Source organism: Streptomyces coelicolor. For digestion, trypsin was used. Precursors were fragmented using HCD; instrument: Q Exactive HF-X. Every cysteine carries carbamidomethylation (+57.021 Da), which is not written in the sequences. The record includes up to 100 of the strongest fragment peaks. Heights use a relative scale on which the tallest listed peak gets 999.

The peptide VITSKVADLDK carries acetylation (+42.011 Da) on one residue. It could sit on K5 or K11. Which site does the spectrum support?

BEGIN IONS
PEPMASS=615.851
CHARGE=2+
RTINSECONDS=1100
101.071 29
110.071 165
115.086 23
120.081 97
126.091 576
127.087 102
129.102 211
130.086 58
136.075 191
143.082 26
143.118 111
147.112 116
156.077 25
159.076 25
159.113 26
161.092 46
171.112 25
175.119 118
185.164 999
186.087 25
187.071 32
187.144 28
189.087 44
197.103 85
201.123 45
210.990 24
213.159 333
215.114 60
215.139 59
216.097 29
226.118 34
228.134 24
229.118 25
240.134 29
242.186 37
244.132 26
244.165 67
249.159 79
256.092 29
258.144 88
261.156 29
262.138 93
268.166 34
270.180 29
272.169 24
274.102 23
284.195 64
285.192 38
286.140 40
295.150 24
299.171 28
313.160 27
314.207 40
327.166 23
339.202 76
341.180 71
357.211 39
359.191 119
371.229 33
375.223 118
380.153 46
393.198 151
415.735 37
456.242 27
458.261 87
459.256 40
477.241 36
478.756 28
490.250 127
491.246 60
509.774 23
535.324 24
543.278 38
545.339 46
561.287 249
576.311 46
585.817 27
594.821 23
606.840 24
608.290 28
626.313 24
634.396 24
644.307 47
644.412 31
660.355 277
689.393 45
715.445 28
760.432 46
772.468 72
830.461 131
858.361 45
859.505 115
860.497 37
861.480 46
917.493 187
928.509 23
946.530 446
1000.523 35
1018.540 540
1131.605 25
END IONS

The evidence from y4 at 490.250, y5 at 561.287 and y6 at 660.355 fits K5 and not K11. The site is K5, that is, VITSK(ac)VADLDK.

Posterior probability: 99%
Annotation:
126.091  K(ac)-NH3 immonium
129.102  y1-H2O
130.086  y1-NH3
143.118  K(ac) immonium
147.112  y1
159.076  internal AD-CO
161.092  internal TS-CO
171.112  internal VA
185.164  a2
187.071  internal AD
187.144  internal IT-CO
189.087  internal TS
201.123  internal DL-CO
213.159  b2
215.139  internal IT
229.118  internal DL
240.134  internal SK(ac)-H2O
242.186  internal K(ac)V-CO
244.132  y2-H2O
258.144  internal SK(ac)
262.138  y2
270.180  internal K(ac)V
286.140  internal VAD
314.207  b3
341.180  internal TSK(ac)-H2O
357.211  y3-H2O
359.191  internal TSK(ac)
371.229  b7(2+)
375.223  y3
415.735  y7(2+)
456.242  internal K(ac)VAD
458.261  internal TSK(ac)V
490.250  y4
509.774  y9(2+)
543.278  y5-H2O
561.287  y5
606.840  p-H2O(2+)
660.355  y6
830.461  y7
917.493  y8
1000.523  y9-H2O
1018.540  y9